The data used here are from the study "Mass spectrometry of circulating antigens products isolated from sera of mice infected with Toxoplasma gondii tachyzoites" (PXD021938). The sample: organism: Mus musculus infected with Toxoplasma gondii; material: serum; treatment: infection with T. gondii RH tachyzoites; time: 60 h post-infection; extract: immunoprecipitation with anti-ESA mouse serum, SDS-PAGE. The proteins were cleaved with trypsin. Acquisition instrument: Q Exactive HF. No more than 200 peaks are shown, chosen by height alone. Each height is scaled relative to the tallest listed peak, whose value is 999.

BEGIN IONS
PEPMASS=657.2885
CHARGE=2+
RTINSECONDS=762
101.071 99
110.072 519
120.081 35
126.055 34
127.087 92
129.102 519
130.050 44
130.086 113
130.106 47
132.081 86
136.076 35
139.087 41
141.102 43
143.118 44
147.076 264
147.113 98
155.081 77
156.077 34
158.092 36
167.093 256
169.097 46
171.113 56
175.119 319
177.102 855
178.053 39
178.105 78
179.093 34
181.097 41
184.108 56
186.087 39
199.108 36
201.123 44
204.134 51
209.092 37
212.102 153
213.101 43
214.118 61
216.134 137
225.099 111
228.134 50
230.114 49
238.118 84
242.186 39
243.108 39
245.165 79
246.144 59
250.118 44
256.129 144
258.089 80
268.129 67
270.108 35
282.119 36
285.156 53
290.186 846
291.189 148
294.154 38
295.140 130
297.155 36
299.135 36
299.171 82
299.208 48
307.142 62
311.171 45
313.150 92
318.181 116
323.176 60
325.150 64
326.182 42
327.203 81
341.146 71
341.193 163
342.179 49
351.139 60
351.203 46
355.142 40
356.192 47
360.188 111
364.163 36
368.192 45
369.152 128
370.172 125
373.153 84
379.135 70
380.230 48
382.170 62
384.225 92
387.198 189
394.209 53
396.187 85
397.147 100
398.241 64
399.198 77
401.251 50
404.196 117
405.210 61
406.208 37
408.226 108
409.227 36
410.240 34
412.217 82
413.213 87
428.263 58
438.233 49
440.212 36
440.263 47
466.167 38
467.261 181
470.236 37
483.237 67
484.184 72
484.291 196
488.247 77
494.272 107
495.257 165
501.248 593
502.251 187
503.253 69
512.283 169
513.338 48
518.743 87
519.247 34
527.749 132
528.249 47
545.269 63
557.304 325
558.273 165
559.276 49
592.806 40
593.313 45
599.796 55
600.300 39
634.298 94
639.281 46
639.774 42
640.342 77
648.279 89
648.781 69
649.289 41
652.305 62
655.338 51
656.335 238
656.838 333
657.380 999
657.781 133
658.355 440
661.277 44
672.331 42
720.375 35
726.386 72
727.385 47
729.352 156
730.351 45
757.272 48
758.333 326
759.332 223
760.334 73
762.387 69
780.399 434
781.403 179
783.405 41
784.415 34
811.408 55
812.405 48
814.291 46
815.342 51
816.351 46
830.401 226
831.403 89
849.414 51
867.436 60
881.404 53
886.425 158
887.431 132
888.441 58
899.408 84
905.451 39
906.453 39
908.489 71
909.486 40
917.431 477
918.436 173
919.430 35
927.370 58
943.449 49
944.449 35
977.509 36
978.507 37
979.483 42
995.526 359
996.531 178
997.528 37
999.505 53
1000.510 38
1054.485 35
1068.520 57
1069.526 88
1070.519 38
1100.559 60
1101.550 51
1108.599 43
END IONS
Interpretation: DGSHSTGDGIPDR (99%)
Mods: none
Elemental formula: C51H80N18O23
Calculated mass: 1312.5644 Da
Matched intensity: 17%
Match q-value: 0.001
Peaks accounted for: y1 (175.119), y3 (387.198), y5 (557.304), y6 (672.331), y7 (729.352), y8 (830.401), y9 (917.431), y10 (1054.485), y10^2+ (527.749), b4 (397.147), b8 (757.272), b9 (814.291), y1-NH3 (158.092), y3-NH3 (370.172), y10-H2O^2+ (518.743), b5-H2O (466.167), a4 (369.152), precursor-H2O^2+ (648.279), GSH internal (282.119), immonium H (110.072), y10-H2O^2+ isotope (519.247), y10^2+ isotope (528.249), precursor-H2O^2+ isotope (648.781), y7 isotope (730.351), y8 isotope (831.403), y9 isotope (918.436)